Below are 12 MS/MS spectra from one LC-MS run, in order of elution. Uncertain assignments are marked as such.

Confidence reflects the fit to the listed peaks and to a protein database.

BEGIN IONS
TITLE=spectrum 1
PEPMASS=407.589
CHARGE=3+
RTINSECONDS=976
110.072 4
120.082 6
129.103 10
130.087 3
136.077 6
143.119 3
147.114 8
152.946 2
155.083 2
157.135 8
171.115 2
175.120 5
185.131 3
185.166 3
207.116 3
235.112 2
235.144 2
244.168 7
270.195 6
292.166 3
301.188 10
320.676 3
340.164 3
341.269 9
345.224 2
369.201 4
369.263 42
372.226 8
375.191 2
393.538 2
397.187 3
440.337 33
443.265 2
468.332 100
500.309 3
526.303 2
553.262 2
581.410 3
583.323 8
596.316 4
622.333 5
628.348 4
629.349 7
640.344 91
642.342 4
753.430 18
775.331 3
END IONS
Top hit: RIVVIGGT(-18.01)AAGPK
ID confidence: very likely
Theoretical neutral mass: 1219.7401 Da
Peaks accounted for: {"y1-H2O": 129.103, "y1-NH3": 130.087, "internal IG-CO": 143.119, "y1": 147.114, "internal T(-18.01)A": 155.083, "internal IG": 171.115, "y2": 244.168, "b2": 270.195, "y7 2+": 292.166, "y3": 301.188, "y8 2+": 320.676, "a3": 341.269, "b3": 369.263, "y4": 372.226, "a4": 440.337, "y5": 443.265, "b4": 468.332, "y6": 526.303, "b5": 581.410, "y7": 583.323, "y8-H2O": 622.333, "y8": 640.344, "y9": 753.430}

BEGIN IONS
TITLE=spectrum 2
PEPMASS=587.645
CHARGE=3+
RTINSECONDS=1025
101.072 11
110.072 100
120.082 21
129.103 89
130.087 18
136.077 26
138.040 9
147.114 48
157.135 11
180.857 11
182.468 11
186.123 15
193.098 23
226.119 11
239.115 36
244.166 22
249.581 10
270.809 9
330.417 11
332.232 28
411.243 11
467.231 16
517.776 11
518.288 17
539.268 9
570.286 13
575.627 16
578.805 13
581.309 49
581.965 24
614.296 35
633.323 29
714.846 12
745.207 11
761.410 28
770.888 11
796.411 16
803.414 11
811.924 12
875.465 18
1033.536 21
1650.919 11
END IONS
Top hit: HTLDFLSANKDADGKK with an M+1 precursor
ID confidence: near certain
Theoretical neutral mass: 1758.8901 Da
Peaks accounted for: {"immonium H": 110.072, "immonium F": 120.082, "y1-H2O": 129.103, "y1-NH3": 130.087, "y1": 147.114, "internal GK": 186.123, "b2": 239.115, "y3": 332.232, "b4": 467.231, "prec-H2O 3+": 581.309, "b5": 614.296, "y6": 633.323, "b13 2+": 714.846, "b7-H2O": 796.411, "y15-NH3 2+": 803.414, "y15 2+": 811.924, "y8": 875.465, "y10": 1033.536}

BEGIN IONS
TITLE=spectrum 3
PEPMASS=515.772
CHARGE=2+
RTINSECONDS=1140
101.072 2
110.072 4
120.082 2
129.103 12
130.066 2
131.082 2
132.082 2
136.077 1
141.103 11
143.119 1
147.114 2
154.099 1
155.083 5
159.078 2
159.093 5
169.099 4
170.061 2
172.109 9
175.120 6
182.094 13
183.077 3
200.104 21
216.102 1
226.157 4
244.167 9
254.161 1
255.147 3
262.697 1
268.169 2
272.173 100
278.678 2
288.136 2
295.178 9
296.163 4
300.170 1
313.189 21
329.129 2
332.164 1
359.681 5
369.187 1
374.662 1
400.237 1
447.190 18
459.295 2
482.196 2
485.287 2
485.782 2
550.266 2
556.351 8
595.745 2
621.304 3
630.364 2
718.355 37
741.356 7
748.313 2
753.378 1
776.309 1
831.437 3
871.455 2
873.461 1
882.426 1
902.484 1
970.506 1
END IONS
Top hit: QAIPAYDPR
ID confidence: near certain
Theoretical neutral mass: 1029.5243 Da
Peptide ends: one end was not made by the enzyme
Peaks accounted for: {"a1": 101.072, "immonium Y": 136.077, "internal PA-CO": 141.103, "internal PA": 169.099, "a2": 172.109, "y1": 175.120, "b2-H2O": 182.094, "b2-NH3": 183.077, "b2": 200.104, "y2-H2O": 254.161, "y2-NH3": 255.147, "y2": 272.173, "b3-H2O": 295.178, "b3-NH3": 296.163, "b3": 313.189, "internal PAY": 332.164, "y6 2+": 359.681, "y3-H2O": 369.187, "internal PAYD": 447.190, "y4": 550.266, "y5": 621.304, "y6": 718.355, "b7-H2O": 741.356, "y7": 831.437, "y8": 902.484}

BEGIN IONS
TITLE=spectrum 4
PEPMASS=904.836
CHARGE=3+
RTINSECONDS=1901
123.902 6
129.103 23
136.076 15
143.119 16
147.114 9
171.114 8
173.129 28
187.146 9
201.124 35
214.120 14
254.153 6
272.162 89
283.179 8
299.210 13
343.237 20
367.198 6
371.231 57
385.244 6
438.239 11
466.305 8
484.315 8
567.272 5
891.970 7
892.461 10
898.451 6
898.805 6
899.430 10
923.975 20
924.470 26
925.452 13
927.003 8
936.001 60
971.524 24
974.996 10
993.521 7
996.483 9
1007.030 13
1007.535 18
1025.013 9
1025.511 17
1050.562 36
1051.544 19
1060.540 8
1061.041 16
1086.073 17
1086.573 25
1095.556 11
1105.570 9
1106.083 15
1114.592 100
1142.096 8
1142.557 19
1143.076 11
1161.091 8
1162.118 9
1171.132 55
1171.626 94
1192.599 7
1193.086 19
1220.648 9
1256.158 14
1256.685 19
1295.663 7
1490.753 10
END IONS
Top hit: TVAVIGASAAPGKVGHTVVANMLEAGYK with an M+1 precursor
ID confidence: near certain
Theoretical neutral mass: 2710.4476 Da
Peaks accounted for: {"y1-H2O": 129.103, "immonium Y": 136.076, "internal VA-CO": 143.119, "y1": 147.114, "internal VA": 171.114, "a2": 173.129, "b2": 201.124, "b3-H2O": 254.153, "b3": 272.162, "internal PGK": 283.179, "a4": 343.237, "y3": 367.198, "b4": 371.231, "y4": 438.239, "b5-H2O": 466.305, "b5": 484.315, "y5": 567.272, "prec-NH3 3+": 898.805, "y8": 925.452, "y18-H2O 2+": 927.003, "y18 2+": 936.001, "y19 2+": 971.524, "y9": 996.483, "y20 2+": 1007.030, "b22-H2O 2+": 1007.535, "y21 2+": 1050.562, "y22 2+": 1086.073, "y22 2+ M+1": 1086.573, "y10": 1095.556, "y23-H2O 2+": 1105.570, "y23-NH3 2+": 1106.083, "y23 2+": 1114.592, "y24-H2O 2+": 1162.118, "y24 2+": 1171.132, "y24 2+ M+1": 1171.626, "y25 2+": 1220.648, "y26 2+": 1256.158, "y12": 1295.663}

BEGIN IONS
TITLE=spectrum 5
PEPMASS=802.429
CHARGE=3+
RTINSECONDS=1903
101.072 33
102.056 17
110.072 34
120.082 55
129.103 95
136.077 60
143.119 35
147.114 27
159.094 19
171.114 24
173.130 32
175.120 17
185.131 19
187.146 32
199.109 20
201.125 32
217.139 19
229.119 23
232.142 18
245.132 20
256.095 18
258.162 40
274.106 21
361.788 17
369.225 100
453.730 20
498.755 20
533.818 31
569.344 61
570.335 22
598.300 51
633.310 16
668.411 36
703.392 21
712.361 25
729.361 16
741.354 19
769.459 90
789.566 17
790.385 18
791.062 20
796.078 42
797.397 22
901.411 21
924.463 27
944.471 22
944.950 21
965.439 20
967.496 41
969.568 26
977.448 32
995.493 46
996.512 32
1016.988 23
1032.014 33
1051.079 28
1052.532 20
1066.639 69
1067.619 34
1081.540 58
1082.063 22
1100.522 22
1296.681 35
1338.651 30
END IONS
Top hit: SPHLYPTQAIDDPSLTVSLPPR with an M+1 precursor
ID confidence: near certain
Theoretical neutral mass: 2403.2434 Da
Peaks accounted for: {"immonium Q": 101.072, "immonium H": 110.072, "immonium Y": 136.077, "y1": 175.120, "y3": 369.225, "b8-H2O 2+": 453.730, "y10 2+": 533.818, "y5": 569.344, "b5": 598.300, "y6": 668.411, "y7": 769.459, "prec-H2O 3+": 796.078, "b8": 924.463, "y9": 969.568, "b9": 995.493, "y10": 1066.639, "y12": 1296.681, "b12": 1338.651}

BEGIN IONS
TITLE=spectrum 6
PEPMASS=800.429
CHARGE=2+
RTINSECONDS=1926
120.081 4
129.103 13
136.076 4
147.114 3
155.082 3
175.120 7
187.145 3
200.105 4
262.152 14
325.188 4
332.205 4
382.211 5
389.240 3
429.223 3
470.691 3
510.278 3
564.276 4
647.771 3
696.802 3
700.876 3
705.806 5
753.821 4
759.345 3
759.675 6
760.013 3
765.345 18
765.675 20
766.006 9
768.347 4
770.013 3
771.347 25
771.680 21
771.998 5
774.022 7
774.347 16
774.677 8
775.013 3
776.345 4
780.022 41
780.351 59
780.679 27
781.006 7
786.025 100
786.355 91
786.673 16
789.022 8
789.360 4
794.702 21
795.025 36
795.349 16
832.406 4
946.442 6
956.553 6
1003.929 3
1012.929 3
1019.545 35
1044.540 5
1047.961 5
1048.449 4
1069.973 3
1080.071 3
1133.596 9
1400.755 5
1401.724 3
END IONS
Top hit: AQGPLNPESAFVLEK
ID confidence: toss-up
Peaks accounted for: {"immonium F": 120.081, "y1-H2O": 129.103, "y1": 147.114, "b2": 200.105, "y3": 389.240, "y9 2+": 510.278, "b6-NH3": 564.276, "y13 2+": 700.876, "y9": 1019.545, "y10": 1133.596, "y13": 1400.755}

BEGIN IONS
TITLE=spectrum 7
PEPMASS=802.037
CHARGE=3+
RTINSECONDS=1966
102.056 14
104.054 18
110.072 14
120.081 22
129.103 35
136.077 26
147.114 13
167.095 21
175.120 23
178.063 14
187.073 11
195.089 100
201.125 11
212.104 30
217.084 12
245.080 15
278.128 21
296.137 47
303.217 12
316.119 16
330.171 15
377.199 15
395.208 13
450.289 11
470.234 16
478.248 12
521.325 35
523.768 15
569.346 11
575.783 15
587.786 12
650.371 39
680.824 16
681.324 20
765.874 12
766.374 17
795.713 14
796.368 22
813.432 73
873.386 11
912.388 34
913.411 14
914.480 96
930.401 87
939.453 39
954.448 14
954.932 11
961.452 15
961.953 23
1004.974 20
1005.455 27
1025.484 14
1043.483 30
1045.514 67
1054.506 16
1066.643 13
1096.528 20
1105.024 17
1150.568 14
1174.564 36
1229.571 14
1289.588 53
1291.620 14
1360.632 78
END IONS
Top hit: GHTVTFDDGIADEMTYEAFKR with an M+1 precursor
ID confidence: near certain
Theoretical neutral mass: 2402.0849 Da
Peaks accounted for: {"immonium E": 102.056, "immonium M": 104.054, "immonium H": 110.072, "immonium F": 120.081, "immonium Y": 136.077, "a2": 167.095, "y1": 175.120, "internal AD": 187.073, "b2": 195.089, "internal TV": 201.125, "internal DE-CO": 217.084, "internal DE": 245.080, "b3-H2O": 278.128, "b3": 296.137, "y2": 303.217, "internal ADE": 316.119, "b4-H2O": 377.199, "b4": 395.208, "y3": 450.289, "b5-H2O": 478.248, "y4": 521.325, "y9 2+": 587.786, "y5": 650.371, "y11 2+": 680.824, "y11 2+ M+1": 681.324, "y13 2+": 765.874, "y13 2+ M+1": 766.374, "prec-H2O 3+": 795.713, "y6": 813.432, "b8": 873.386, "b9-H2O": 912.388, "y7": 914.480, "b9": 930.401, "y16 2+": 954.448, "y17 2+": 1004.974, "b10-H2O": 1025.484, "b10": 1043.483, "y8": 1045.514, "y18 2+": 1054.506, "b11-H2O": 1096.528, "y19 2+": 1105.024, "y9": 1174.564, "b12": 1229.571, "y10": 1289.588, "y11": 1360.632}

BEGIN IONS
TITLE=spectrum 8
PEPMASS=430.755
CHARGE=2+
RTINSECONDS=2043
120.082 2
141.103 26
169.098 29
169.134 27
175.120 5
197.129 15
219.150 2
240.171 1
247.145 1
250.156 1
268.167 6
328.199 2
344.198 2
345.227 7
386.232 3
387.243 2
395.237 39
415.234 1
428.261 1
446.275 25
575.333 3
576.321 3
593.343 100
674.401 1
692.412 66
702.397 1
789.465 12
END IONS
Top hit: APVFTGIR
ID confidence: near certain
Theoretical neutral mass: 859.4916 Da
Peptide ends: one end was not made by the enzyme
Peaks accounted for: {"immonium F": 120.082, "a2": 141.103, "b2": 169.098, "internal PV-CO": 169.134, "y1": 175.120, "internal PV": 197.129, "internal VF-CO": 219.150, "a3": 240.171, "internal VF": 247.145, "b3-H2O": 250.156, "b3": 268.167, "y3-NH3": 328.199, "internal PVF": 344.198, "y3": 345.227, "y7-H2O 2+": 386.232, "a4": 387.243, "y7 2+": 395.237, "b4": 415.234, "y4-H2O": 428.261, "y4": 446.275, "y5-H2O": 575.333, "y5-NH3": 576.321, "y5": 593.343, "y6-H2O": 674.401, "y6": 692.412, "y7": 789.465}

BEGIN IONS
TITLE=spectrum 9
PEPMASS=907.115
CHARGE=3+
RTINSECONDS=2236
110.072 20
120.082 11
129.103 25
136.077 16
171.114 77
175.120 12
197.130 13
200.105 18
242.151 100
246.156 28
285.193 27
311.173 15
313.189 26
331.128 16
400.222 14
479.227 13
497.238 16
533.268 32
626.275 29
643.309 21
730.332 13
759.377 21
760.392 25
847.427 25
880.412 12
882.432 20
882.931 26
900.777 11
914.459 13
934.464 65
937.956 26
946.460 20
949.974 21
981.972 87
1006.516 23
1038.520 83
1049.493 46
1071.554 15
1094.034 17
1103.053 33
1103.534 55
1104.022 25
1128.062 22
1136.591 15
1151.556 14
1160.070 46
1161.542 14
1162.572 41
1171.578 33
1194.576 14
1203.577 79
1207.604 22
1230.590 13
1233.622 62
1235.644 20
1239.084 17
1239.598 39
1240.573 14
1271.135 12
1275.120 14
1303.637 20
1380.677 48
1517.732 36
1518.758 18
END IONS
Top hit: LGAASNELAQM(+15.99)VHFALDSSNLSAEAR with an M+1 precursor
ID confidence: near certain
Theoretical neutral mass: 2717.3079 Da
Peaks accounted for: {"immonium H": 110.072, "immonium F": 120.082, "b2": 171.114, "y1": 175.120, "internal AQ": 200.105, "b3": 242.151, "y2": 246.156, "a4": 285.193, "b4": 313.189, "internal SNE": 331.128, "b5": 400.222, "b6-NH3": 497.238, "y5": 533.268, "b7-NH3": 626.275, "b7": 643.309, "y14 2+": 759.377, "y7": 760.392, "y8": 847.427, "y16 2+": 882.432, "y16 2+ M+1": 882.931, "prec-H2O 3+": 900.777, "y17-CH4SO 2+": 914.459, "y9": 934.464, "y17-NH3 2+": 937.956, "y17 2+": 946.460, "y18-CH4SO 2+": 949.974, "y18 2+": 981.972, "y19-CH4SO 2+": 1006.516, "y19 2+": 1038.520, "y10": 1049.493, "y20-H2O 2+": 1094.034, "y20 2+": 1103.053, "b22-H2O 2+": 1128.062, "y21-NH3 2+": 1151.556, "y21 2+": 1160.070, "y11": 1162.572, "y22-CH4SO 2+": 1171.578, "y22-H2O 2+": 1194.576, "y22 2+": 1203.577, "y23-NH3 2+": 1230.590, "y12": 1233.622, "y23 2+": 1239.084, "y13": 1380.677, "y14": 1517.732}

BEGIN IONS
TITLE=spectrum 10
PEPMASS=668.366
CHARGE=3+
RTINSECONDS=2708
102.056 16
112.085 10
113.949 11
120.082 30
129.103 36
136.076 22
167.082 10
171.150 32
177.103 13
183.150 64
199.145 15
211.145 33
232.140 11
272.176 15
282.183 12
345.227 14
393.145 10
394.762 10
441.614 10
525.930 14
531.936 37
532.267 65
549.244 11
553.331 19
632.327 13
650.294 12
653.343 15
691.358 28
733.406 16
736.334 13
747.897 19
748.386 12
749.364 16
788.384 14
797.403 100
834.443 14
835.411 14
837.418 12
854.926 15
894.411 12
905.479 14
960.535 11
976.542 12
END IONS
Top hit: VVPLPDGEDVDSLLHALGR with an M+1 precursor
ID confidence: likely
Peaks accounted for: {"immonium E": 102.056, "a2": 171.150, "b2": 199.145, "y2": 232.140, "y3": 345.227, "y5": 553.331, "y13 2+": 691.358, "y15-H2O 2+": 788.384, "y15 2+": 797.403, "b18-H2O 2+": 905.479}

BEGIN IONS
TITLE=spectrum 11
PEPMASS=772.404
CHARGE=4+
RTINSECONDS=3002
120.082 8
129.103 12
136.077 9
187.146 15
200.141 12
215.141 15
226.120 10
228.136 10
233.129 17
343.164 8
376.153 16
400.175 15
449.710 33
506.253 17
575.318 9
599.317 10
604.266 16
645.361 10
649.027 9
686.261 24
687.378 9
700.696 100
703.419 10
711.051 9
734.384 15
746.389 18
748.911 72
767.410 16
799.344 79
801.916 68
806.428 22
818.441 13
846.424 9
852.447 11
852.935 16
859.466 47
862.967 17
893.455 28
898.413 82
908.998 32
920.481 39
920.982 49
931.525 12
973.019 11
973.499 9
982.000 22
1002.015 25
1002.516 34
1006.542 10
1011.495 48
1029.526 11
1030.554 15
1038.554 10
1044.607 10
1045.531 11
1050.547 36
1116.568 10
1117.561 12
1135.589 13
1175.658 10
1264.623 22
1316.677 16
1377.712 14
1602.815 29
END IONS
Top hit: MHGSTGDIVLLGTTTPQLEEIFFDVTHK
ID confidence: very likely
Theoretical neutral mass: 3085.5430 Da
Peptide ends: one end was not made by the enzyme
Peaks accounted for: {"immonium F": 120.082, "y1-H2O": 129.103, "internal PQ": 226.120, "b8 2+": 400.175, "b9 2+": 449.710, "b10 2+": 506.253, "y5": 599.317, "b7": 686.261, "y6": 746.389, "b8": 799.344, "y13 2+": 801.916, "b17-H2O 2+": 846.424, "y14 2+": 852.447, "y7": 893.455, "b9": 898.413, "y17 2+": 982.000, "y8": 1006.542, "b10": 1011.495, "y18-H2O 2+": 1029.526, "y9-H2O": 1117.561, "y9": 1135.589, "y10": 1264.623, "y11": 1377.712, "y13": 1602.815}

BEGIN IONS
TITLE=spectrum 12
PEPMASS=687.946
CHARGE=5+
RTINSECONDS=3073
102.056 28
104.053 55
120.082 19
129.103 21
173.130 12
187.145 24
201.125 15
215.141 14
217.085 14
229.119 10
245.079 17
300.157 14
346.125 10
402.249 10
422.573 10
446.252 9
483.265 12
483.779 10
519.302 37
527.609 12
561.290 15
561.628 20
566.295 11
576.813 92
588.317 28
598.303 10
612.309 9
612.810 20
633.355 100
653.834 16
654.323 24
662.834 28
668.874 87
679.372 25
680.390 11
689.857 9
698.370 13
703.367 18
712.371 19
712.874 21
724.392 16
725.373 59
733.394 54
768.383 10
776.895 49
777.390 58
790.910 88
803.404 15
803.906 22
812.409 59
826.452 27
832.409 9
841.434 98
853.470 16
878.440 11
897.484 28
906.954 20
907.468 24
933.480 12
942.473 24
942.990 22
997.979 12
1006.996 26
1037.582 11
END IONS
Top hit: TIVHDLFANT(-18.01)ETVEAMTDEALDALKHGEVQR
ID confidence: toss-up
Other candidates: TIVHDLFANTET(-18.01)VEAMTDEALDALKHGEVQR (long shot); TIVHDLFANTE(-18.01)TVEAMTDEALDALKHGEVQR (long shot)
Positional isomers that this scan does not fully resolve.
Peaks accounted for under the best match: {"immonium E": 102.056, "immonium M": 104.053, "immonium F": 120.082, "internal TV-CO": 173.130, "a2": 187.145, "internal TV": 201.125, "b2": 215.141, "internal TD": 217.085, "internal DL": 229.119, "internal DE": 245.079, "internal VEA": 300.157, "internal TDE": 346.125, "y3": 402.249, "y11 3+": 422.573, "y12 3+": 446.252, "y8 2+": 483.779, "y9 2+": 519.302, "y14 3+": 527.609, "y15 3+": 561.290, "y15 3+ M+1": 561.628, "b5": 566.295, "y10 2+": 576.813, "y5": 588.317, "b11 2+": 612.309, "y11 2+": 633.355, "b12-H2O 2+": 653.834, "b12-NH3 2+": 654.323, "b12 2+": 662.834, "y12 2+": 668.874, "b13-H2O 2+": 703.367, "b13 2+": 712.371, "b13 2+ M+1": 712.874, "y13-H2O 2+": 724.392, "y6": 725.373, "y13 2+": 733.394, "b14-NH3 2+": 768.383, "b14 2+": 776.895, "b14 2+ M+1": 777.390, "y14 2+": 790.910, "b15-H2O 2+": 803.404, "b15-H2O 2+ M+1": 803.906, "b15 2+": 812.409, "b7": 826.452, "y15 2+": 841.434, "y7": 853.470, "b8": 897.484, "y16 2+": 906.954, "y17 2+": 942.473, "y18 2+": 1006.996, "y9": 1037.582}

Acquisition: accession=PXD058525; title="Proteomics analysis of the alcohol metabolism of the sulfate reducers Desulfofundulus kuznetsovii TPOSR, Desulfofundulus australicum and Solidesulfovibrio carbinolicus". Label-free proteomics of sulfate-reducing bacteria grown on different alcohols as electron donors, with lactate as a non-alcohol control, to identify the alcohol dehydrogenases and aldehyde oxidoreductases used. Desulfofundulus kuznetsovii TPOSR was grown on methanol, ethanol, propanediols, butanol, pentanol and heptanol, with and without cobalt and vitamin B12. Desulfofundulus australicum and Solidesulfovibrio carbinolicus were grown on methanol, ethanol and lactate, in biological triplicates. Mid-exponential cells pelleted, sonicated, reduced (DTT), urea-denatured, acrylamide-alkylated, protein aggregation capture on magnetic beads, on-bead trypsin digestion, C8 cleanup; label-free nLC-MS/MS on Orbitrap Exploris 480. The protease here was trypsin. The fragmentation method was HCD, and the measurements were made on Orbitrap Exploris 480.